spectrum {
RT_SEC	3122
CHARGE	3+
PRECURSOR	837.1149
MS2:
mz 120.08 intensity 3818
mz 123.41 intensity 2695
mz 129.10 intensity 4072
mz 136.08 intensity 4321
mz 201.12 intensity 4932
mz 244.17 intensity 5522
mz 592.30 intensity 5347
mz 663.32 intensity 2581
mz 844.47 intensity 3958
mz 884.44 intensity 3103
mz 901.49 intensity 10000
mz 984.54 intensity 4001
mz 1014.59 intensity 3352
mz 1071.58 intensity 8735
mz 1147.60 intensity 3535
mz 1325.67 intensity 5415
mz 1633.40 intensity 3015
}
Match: EVYLIHEPMAAAIGIGLDIMQPK, probable
Molecular formula: C114H185N27O32S2
Precursor mass error: +4.3 ppm
Explained intensity: 74%
Backbone bonds with an ion: 7 of 22
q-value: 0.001
Taxon: Cellulophaga lytica
Measured neutral mass: 2508.323 Da
Residues whose order the peaks leave open: E1-E7, P8-A10, G14-I15, L17-Q21, P22-K23
Peak labels:
129.10 y1-H2O
136.08 immonium Y
201.12 a2
244.17 y2
592.30 b10^2
663.32 b12^2
844.47 y7
884.44 b7
901.49 y8
1071.58 y10
1325.67 b12

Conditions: The study covers Cellulophaga lytica and Pseudosulfitobacter pseudonitzschiae. The sample: material: cells from agar colonies; medium: RMAR agar (1.2% agar). Proteins were digested with trypsin. Fragment spectra were generated by HCD and measured on Orbitrap Exploris 480.